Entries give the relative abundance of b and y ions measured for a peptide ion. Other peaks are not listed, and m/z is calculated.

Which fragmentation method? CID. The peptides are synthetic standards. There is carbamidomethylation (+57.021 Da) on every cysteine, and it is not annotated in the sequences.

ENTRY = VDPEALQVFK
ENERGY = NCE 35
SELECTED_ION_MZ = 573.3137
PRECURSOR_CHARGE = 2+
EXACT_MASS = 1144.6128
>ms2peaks
> 215.103;3 "b(2)"
> 294.181;1 "y(2)"
> 393.250;1 "y(3)"
> 466.266;100 "y(8)++"
> 512.235;1 "b(5)"
> 521.308;3 "y(4)"
> 523.779;4 "y(9)++"
> 625.319;3 "b(6)"
> 634.392;2 "y(5)"
> 705.429;3 "y(6)"
> 753.378;1 "b(7)"
> 852.446;2 "b(8)"
> 931.525;16 "y(8)"
> 999.515;2 "b(9)"

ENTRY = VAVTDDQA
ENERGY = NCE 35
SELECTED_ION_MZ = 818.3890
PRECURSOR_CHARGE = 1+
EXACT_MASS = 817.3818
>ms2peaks
> 270.181;2 "b(3)"
> 333.140;2 "y(3)"
> 371.229;4 "b(4)"
> 448.167;6 "y(4)"
> 486.256;16 "b(5)"
> 549.215;48 "y(5)"
> 601.283;38 "b(6)"
> 648.284;42 "y(6)"
> 719.321;1 "y(7)"
> 729.341;100 "b(7)"

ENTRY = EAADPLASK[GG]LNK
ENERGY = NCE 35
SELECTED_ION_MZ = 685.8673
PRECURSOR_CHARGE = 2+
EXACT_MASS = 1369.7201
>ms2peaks
> 261.156;7 "y(2)"
> 272.124;2 "b(3)"
> 374.240;7 "y(3)"
> 387.151;16 "b(4)"
> 387.727;1 "y(6)++"
> 444.269;1 "y(7)++"
> 484.204;11 "b(5)"
> 492.795;100 "y(8)++"
> 550.309;16 "y(9)++"
> 585.828;22 "y(10)++"
> 597.288;9 "b(6)"
> 612.815;2 "b(11)++"
> 616.378;11 "y(4)"
> 621.346;7 "y(11)++"
> 668.325;35 "b(7)"
> 703.410;49 "y(5)"
> 755.357;4 "b(8)"
> 774.447;40 "y(6)"
> 887.531;6 "y(7)"
> 984.584;98 "y(8)"
> 997.495;4 "b(9)"
> 1099.611;11 "y(9)"
> 1110.579;5 "b(10)"
> 1170.648;3 "y(10)"
> 1224.622;4 "b(11)"

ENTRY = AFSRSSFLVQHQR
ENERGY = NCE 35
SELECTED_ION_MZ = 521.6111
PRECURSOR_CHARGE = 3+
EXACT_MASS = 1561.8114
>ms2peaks
> 175.119;7 "y(1)"
> 219.113;3 "b(2)"
> 220.622;11 "y(3)++"
> 284.651;4 "y(4)++"
> 303.178;23 "y(2)"
> 334.185;16 "y(5)++"
> 390.727;12 "y(6)++"
> 392.193;5 "b(7)++"
> 440.236;76 "y(3)"
> 448.735;13 "b(8)++"
> 462.246;5 "b(4)"
> 464.262;4 "y(7)++"
> 498.269;10 "b(9)++"
> 507.778;4 "y(8)++"
> 549.278;1 "b(5)"
> 551.294;17 "y(9)++"
> 562.298;2 "b(10)++"
> 568.295;100 "y(4)"
> 629.344;2 "y(10)++"
> 630.828;9 "b(11)++"
> 636.310;8 "b(6)"
> 667.363;43 "y(5)"
> 672.860;32 "y(11)++"
> 694.857;14 "b(12)++"
> 746.394;5 "y(12)++"
> 780.448;6 "y(6)"
> 783.378;41 "b(7)"
> 896.462;59 "b(8)"
> 995.531;15 "b(9)"
> 1123.589;8 "b(10)"

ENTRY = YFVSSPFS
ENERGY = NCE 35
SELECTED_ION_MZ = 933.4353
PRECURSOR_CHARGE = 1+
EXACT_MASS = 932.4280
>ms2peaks
> 311.139;13 "b(2)"
> 350.171;83 "y(3)"
> 410.207;16 "b(3)"
> 437.203;30 "y(4)"
> 497.239;3 "b(4)"
> 524.235;40 "y(5)"
> 584.271;100 "b(5)"
> 623.304;38 "y(6)"
> 681.324;7 "b(6)"
> 770.372;6 "y(7)"
> 828.393;52 "b(7)"

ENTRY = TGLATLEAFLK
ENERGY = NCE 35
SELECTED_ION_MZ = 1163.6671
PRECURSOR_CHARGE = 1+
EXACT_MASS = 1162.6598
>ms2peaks
> 407.265;15 "y(3)"
> 444.245;9 "b(5)"
> 478.302;42 "y(4)"
> 607.345;62 "y(5)"
> 686.372;22 "b(7)"
> 720.429;31 "y(6)"
> 757.409;56 "b(8)"
> 821.477;33 "y(7)"
> 892.514;33 "y(8)"
> 904.477;100 "b(9)"
> 1005.598;13 "y(9)"
> 1017.562;53 "b(10)"
> 1062.619;7 "y(10)"

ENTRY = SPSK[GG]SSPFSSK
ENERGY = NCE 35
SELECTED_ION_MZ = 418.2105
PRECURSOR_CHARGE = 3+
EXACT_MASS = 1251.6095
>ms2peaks
> 185.092;11 "b(2)"
> 234.145;1 "y(2)"
> 234.626;2 "y(4)++"
> 257.635;6 "b(4)++"
> 272.124;2 "b(3)"
> 283.153;100 "y(5)++"
> 301.151;5 "b(5)++"
> 321.177;16 "y(3)"
> 326.669;34 "y(6)++"
> 344.667;35 "b(6)++"
> 370.185;3 "y(7)++"
> 393.193;12 "b(7)++"
> 466.727;3 "b(8)++"
> 468.245;16 "y(4)"
> 491.254;4 "y(8)++"
> 514.262;5 "b(4)"
> 534.770;22 "y(9)++"
> 565.298;93 "y(5)"
> 583.296;7 "y(10)++"
> 601.294;5 "b(5)"
> 652.330;7 "y(6)"
> 688.326;21 "b(6)"
> 739.362;5 "y(7)"

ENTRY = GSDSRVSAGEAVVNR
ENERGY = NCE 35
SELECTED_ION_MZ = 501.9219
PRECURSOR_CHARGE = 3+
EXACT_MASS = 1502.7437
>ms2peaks
> 175.119;2 "y(1)"
> 244.153;4 "y(4)++"
> 279.672;5 "y(5)++"
> 289.162;15 "y(2)"
> 344.193;3 "y(6)++"
> 345.164;3 "b(7)++"
> 372.704;6 "y(7)++"
> 380.683;8 "b(8)++"
> 388.230;90 "y(3)"
> 408.222;5 "y(8)++"
> 409.194;7 "b(9)++"
> 451.738;3 "y(9)++"
> 473.715;51 "b(10)++"
> 487.299;59 "y(4)"
> 509.233;39 "b(11)++"
> 558.336;100 "y(5)"
> 579.323;2 "y(11)++"
> 602.289;6 "b(6)"
> 608.302;19 "b(13)++"
> 622.839;6 "y(12)++"
> 665.323;3 "b(14)++"
> 680.352;11 "y(13)++"
> 687.378;7 "y(6)"
> 689.321;8 "b(7)"
> 744.400;8 "y(7)"
> 760.358;12 "b(8)"
> 815.437;2 "y(8)"
> 817.380;4 "b(9)"
> 946.422;7 "b(10)"
> 1017.460;7 "b(11)"

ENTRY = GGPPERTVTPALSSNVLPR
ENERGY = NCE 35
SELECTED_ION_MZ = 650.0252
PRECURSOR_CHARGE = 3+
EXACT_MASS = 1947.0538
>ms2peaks
> 272.172;23 "y(2)"
> 385.256;17 "y(3)"
> 386.719;4 "y(7)++"
> 397.711;2 "b(8)++"
> 443.261;1 "y(8)++"
> 448.235;7 "b(9)++"
> 484.324;6 "y(4)"
> 496.762;1 "b(10)++"
> 527.306;19 "y(10)++"
> 532.280;16 "b(11)++"
> 577.830;6 "y(11)++"
> 588.822;22 "b(12)++"
> 594.299;2 "b(6)"
> 598.367;9 "y(5)"
> 627.364;2 "y(12)++"
> 632.338;20 "b(13)++"
> 675.854;7 "b(14)++"
> 685.399;13 "y(6)"
> 695.347;2 "b(7)"
> 732.876;7 "b(15)++"
> 755.939;3 "y(14)++"
> 772.431;27 "y(7)"
> 782.410;50 "b(16)++"
> 794.416;7 "b(8)"
> 820.460;1 "y(15)++"
> 838.952;100 "b(17)++"
> 868.986;3 "y(16)++"
> 885.515;7 "y(8)"
> 887.478;8 "b(18)++"
> 895.463;18 "b(9)"
> 917.513;4 "y(17)++"
> 946.023;3 "y(18)++"
> 956.552;2 "y(9)"
> 1053.605;7 "y(10)"
> 1063.553;3 "b(11)"
> 1154.653;1 "y(11)"

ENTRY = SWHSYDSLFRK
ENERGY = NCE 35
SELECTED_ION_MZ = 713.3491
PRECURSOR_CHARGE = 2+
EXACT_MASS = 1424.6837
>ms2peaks
> 274.119;2 "b(2)"
> 303.214;2 "y(2)"
> 325.703;7 "y(5)++"
> 388.654;2 "b(6)++"
> 411.178;16 "b(3)"
> 450.282;4 "y(3)"
> 498.210;6 "b(4)"
> 508.264;1 "y(8)++"
> 563.366;2 "y(4)"
> 576.793;100 "y(9)++"
> 640.296;19 "b(10)++"
> 650.398;42 "y(5)"
> 661.273;5 "b(5)"
> 669.833;7 "y(10)++"
> 765.425;12 "y(6)"
> 776.300;25 "b(6)"
> 863.332;1 "b(7)"
> 928.489;19 "y(7)"
> 976.416;2 "b(8)"
> 1015.521;51 "y(8)"
> 1123.484;3 "b(9)"
> 1152.580;9 "y(9)"
> 1279.585;1 "b(10)"

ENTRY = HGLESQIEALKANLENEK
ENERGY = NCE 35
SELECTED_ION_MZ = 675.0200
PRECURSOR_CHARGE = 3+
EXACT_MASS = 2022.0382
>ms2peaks
> 195.088;3 "b(2)"
> 276.155;2 "y(2)"
> 308.172;5 "b(3)"
> 326.656;2 "b(6)++"
> 383.198;6 "b(7)++"
> 390.198;13 "y(3)"
> 409.206;2 "y(7)++"
> 437.214;11 "b(4)"
> 447.719;10 "b(8)++"
> 473.254;15 "y(8)++"
> 483.238;6 "b(9)++"
> 519.241;8 "y(4)"
> 524.246;3 "b(5)"
> 529.796;7 "y(9)++"
> 539.780;3 "b(10)++"
> 565.314;18 "y(10)++"
> 629.836;3 "y(11)++"
> 632.325;8 "y(5)"
> 639.346;14 "b(12)++"
> 652.305;27 "b(6)"
> 686.378;1 "y(12)++"
> 696.367;4 "b(13)++"
> 746.368;22 "y(6)"
> 750.407;2 "y(13)++"
> 752.910;4 "b(14)++"
> 765.389;21 "b(7)"
> 793.923;19 "y(14)++"
> 817.405;85 "y(7)"
> 858.444;33 "y(15)++"
> 874.452;7 "b(16)++"
> 894.432;23 "b(8)"
> 914.986;48 "y(16)++"
> 938.974;14 "b(17)++"
> 943.497;100 "y(17)++"
> 945.500;36 "y(8)"
> 965.469;32 "b(9)"
> 1058.584;10 "y(9)"
> 1078.553;42 "b(10)"
> 1129.621;7 "y(10)"
> 1206.648;2 "b(11)"
> 1258.664;6 "y(11)"
> 1371.748;1 "y(12)"

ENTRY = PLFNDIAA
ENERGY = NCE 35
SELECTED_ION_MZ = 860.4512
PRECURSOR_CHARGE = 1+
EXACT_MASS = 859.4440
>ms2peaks
> 358.213;3 "b(3)"
> 472.255;28 "b(4)"
> 587.282;89 "b(5)"
> 650.314;9 "y(6)"
> 700.366;84 "b(6)"
> 771.404;100 "b(7)"

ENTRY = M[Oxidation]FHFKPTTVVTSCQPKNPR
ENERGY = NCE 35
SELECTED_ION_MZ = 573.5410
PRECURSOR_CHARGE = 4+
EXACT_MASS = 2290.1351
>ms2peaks
> 175.119;2 "y(1)"
> 272.172;5 "y(2)"
> 295.111;5 "b(2)"
> 306.185;2 "y(5)++"
> 370.214;2 "y(6)++"
> 386.215;5 "y(3)"
> 396.205;5 "y(10)+++"
> 432.170;7 "b(3)"
> 435.894;2 "b(11)+++"
> 450.229;9 "y(7)++"
> 453.221;9 "b(7)++"
> 462.910;5 "y(12)+++"
> 493.745;18 "y(8)++"
> 496.593;5 "y(13)+++"
> 503.744;7 "b(8)++"
> 514.310;7 "y(4)"
> 518.248;7 "b(13)+++"
> 528.944;32 "y(14)+++"
> 544.269;70 "y(9)++"
> 553.279;43 "b(9)++"
> 560.934;73 "b(14)+++"
> 579.238;5 "b(4)"
> 593.285;2 "b(15)+++"
> 593.803;100 "y(10)++"
> 602.813;9 "b(10)++"
> 611.362;11 "y(5)"
> 620.665;11 "y(16)+++"
> 635.983;7 "b(16)+++"
> 643.338;25 "y(11)++"
> 653.337;20 "b(11)++"
> 666.351;55 "y(17)+++"
> 673.997;9 "b(17)+++"
> 693.862;39 "y(12)++"
> 696.853;11 "b(12)++"
> 706.348;7 "b(18)+++"
> 707.333;16 "b(5)"
> 715.374;5 "y(18)+++"
> 739.421;7 "y(6)"
> 744.385;9 "y(13)++"
> 776.868;5 "b(13)++"
> 792.912;9 "y(14)++"
> 804.386;2 "b(6)"
> 856.959;2 "y(15)++"

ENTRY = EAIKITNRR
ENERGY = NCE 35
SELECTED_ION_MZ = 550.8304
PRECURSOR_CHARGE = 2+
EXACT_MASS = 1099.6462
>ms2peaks
> 175.119;44 "y(1)"
> 201.087;14 "b(2)"
> 273.659;2 "y(4)++"
> 314.171;12 "b(3)"
> 330.201;5 "y(5)++"
> 331.220;7 "y(2)"
> 385.724;23 "b(7)++"
> 394.248;21 "y(6)++"
> 442.266;14 "b(4)"
> 445.263;7 "y(3)"
> 450.791;26 "y(7)++"
> 463.775;26 "b(8)++"
> 486.309;100 "y(8)++"
> 555.350;5 "b(5)"
> 656.398;9 "b(6)"
> 659.395;14 "y(5)"
> 770.441;21 "b(7)"
> 787.490;9 "y(6)"
> 900.574;2 "y(7)"
> 926.542;42 "b(8)"